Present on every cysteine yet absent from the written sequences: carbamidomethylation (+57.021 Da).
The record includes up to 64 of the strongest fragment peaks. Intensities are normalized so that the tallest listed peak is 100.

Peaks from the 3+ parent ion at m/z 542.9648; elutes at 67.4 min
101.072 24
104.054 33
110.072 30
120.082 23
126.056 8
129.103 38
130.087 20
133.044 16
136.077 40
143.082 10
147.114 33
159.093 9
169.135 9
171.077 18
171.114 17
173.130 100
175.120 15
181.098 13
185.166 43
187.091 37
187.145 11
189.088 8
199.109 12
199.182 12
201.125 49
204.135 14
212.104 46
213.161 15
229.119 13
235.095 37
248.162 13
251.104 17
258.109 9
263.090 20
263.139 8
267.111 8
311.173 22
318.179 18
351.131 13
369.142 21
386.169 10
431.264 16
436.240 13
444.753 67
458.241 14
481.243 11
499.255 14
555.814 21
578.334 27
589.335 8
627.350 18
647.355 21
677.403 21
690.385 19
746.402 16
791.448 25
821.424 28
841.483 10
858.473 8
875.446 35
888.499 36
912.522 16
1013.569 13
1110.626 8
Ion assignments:
129.10: y1-H2O
147.11: y1
110.07: imm. H
101.07: a1
555.81: y10²⁺
130.09: y1-NH3
627.35: y5
912.52: y8
499.26: b5-H2O
1013.57: y9
248.16: y2
841.48: y7
386.17: b4-H2O
1110.63: y10
Interpretation: QSSTLPTATIHELTK
Assignment confidence: firm, 99%
Molecular formula: C70H119N19O25 | Mass error: +6.2 ppm | Explained intensity: 19% | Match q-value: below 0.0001 | Organism: Candida albicans | Observed mass: 1625.873 Da | Residues the ladder does not order: Q1-L5, T9-I10, H11-L13

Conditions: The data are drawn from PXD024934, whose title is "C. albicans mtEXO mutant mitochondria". Derived from Candida albicans. The sample: material: isolated mitochondria; extract: FASP trypsin digest. Proteolysis: trypsin. Setup: LTQ Orbitrap Elite, HCD.